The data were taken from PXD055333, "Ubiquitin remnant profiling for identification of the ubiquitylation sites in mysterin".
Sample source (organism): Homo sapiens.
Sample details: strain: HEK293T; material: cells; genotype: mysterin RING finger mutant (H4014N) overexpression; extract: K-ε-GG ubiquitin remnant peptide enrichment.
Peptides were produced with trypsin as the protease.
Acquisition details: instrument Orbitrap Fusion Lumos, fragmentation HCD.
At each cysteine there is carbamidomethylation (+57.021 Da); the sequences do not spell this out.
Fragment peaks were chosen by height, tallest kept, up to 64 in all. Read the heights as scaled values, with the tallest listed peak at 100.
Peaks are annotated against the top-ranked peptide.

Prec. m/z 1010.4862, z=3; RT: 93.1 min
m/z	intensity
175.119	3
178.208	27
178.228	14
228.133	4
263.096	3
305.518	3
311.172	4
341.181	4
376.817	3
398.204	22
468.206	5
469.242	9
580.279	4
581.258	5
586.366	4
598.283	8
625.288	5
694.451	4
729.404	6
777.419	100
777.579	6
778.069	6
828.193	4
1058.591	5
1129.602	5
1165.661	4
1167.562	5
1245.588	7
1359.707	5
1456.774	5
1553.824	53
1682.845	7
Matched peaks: {"175.12": "y1 +R", "586.37": "y5", "1058.59": "y8 +ETK[+114.0429]", "1359.71": "y11 +TEA", "1456.77": "y12 +P", "1553.82": "y13 +P", "777.42": "y13^2+", "341.18": "b3 +[+42.0106]-ALN", "398.20": "b4 +G", "469.24": "b5 +A", "598.28": "b6 +E", "580.28": "b6-H2O", "581.26": "b6-NH3", "228.13": "int(LN)"}
Potential peptides:
1. [+42.0106]-ALNGAEVDDFSWEPPTEAETK[+114.0429]VLQAR (confidence 0.90)
Error: -1.5 ppm
Bonds covered: 10 of 25
Protein: Protein ZNRD2 (ZNRD2, O60232)
Protein positions: 2-27
Protein's organism: Homo sapiens
Precursor neutral mass: 3028.437 Da